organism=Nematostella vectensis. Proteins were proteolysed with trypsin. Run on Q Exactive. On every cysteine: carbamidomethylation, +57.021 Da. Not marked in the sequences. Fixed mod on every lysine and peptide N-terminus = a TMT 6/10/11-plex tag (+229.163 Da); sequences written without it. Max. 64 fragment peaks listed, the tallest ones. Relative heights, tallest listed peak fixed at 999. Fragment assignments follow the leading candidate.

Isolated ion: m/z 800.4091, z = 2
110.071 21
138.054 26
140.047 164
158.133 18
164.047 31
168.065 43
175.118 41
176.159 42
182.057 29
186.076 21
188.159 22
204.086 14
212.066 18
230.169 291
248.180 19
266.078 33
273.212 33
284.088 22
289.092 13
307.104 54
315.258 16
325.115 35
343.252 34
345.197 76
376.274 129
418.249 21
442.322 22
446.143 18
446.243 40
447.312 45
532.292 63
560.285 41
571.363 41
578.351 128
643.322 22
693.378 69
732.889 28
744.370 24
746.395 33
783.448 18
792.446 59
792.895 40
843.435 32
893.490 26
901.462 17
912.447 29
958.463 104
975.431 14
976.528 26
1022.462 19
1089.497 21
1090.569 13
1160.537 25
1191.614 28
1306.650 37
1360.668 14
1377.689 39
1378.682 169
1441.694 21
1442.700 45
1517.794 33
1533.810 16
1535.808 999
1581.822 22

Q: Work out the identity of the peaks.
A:
376.27	y1 +K
447.31	y2 +A
578.35	y3 +M
693.38	y4 +D
792.45	y5 +V
893.49	y6 +T
345.20	b1 +D
446.24	b2 +T
560.29	b3 +N
1022.46	b7
976.53	y7-CH4SO
1090.57	y8-CH4SO
1191.61	y9-CH4SO
643.32	b4-CH4SO
744.37	b5-CH4SO
843.44	b6-CH4SO
958.46	b7-CH4SO
1089.50	b8-CH4SO
1160.54	b9-CH4SO
418.25	a2
532.29	a3
230.17	intact tag

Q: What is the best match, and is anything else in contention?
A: DTNM[Oxidation]TVDMAK [high, 99%]

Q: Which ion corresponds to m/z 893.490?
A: Ion y6 is the peak at m/z 893.490: the last 6 residues (TVDMAK), charge 1+.

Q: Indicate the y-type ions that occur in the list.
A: y1, y2, y3, y4, y5 and y6.

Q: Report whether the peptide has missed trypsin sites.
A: Zero.

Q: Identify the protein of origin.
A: Annexin (NEMVEDRAFT_v1g195888, A7T6G0), residues 135 to 144.